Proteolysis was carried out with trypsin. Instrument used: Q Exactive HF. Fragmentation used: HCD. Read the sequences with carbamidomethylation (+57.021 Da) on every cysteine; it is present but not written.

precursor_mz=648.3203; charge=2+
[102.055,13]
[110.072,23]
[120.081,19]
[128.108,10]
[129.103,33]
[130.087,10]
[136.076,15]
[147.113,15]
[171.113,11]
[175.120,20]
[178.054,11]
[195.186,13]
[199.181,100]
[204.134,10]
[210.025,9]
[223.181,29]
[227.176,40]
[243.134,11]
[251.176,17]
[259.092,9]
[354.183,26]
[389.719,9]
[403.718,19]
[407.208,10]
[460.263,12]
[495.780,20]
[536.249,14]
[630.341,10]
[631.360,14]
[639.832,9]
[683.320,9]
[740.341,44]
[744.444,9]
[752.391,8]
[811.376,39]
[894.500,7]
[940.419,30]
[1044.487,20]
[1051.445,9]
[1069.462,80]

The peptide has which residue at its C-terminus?
Residue: arginine (R).

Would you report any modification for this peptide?
No modification to report.

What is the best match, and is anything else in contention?
LIEEAGFETMR, 0.99

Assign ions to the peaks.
{"immonium E": 102.055, "immonium F": 120.081, "y1": 175.120, "a2": 199.181, "b2": 227.176, "int IE": 243.134, "int EE": 259.092, "y3": 407.208, "y4": 536.249, "y5": 683.320, "y6": 740.341, "y7": 811.376, "y8": 940.419, "y9-H2O": 1051.445, "y9": 1069.462}

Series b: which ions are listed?
b2.

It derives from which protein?
NAD(P)/FAD-dependent oxidoreductase (KB449_04890, A0ABT6TBR7, Cohnella hashimotonis), residues 265 to 275.

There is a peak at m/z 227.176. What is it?
Ion b2 is the peak at m/z 227.176: the first 2 residues (LI), charge 1+.

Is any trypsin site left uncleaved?
Count: 0.